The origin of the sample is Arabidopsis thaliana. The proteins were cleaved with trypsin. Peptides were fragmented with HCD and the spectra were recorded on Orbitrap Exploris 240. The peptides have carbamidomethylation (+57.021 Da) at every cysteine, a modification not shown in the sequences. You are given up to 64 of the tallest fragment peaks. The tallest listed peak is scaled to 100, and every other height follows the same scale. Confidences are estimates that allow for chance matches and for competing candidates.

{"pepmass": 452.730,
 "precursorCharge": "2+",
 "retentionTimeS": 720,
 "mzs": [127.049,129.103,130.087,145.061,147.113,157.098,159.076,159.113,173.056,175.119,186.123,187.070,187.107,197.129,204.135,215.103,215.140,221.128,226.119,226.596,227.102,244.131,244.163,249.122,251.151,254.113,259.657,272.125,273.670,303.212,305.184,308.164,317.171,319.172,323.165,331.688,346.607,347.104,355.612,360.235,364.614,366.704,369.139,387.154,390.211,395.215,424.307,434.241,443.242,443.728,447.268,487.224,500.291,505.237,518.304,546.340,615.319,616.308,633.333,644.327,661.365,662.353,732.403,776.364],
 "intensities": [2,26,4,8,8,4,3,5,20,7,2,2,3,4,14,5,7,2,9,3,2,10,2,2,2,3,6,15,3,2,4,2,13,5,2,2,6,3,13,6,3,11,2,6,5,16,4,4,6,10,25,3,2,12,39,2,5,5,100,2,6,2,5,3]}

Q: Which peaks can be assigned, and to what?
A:
y1 +K 147.113
y2 +R 303.212
y3 +G 360.235
y4 +S 447.268
y5 +A 518.304
y5++ 259.657
y6 +D 633.333
y6++ 317.171
y7 +V 732.403
y7++ 366.704
y8++ +G 395.215
b2 +DG 173.056
b3 +V 272.125
b4 +D 387.154
y1-H2O 129.103
y1-NH3 130.087
y5-H2O 500.291
y6-H2O 615.319
y6-NH3 616.308
y6-H2O++ 308.164
b3-H2O 254.113
b4-H2O 369.139
a2 145.061
a3 244.131
parent-H2O++ 443.728
internal GV 157.098
internal AS 159.076
internal DA 187.070
internal VD-CO 187.107
internal VD 215.103

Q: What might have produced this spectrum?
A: DGVDASGRK (very strong, 99%)

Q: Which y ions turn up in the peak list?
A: y1, y2, y3, y4, y5, y6, y7 and y8.

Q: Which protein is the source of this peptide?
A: Photosystem II 10 kDa polypeptide, chloroplastic (PSBR, P27202), residues 63 to 71; it is shared, with other genes numbering 1.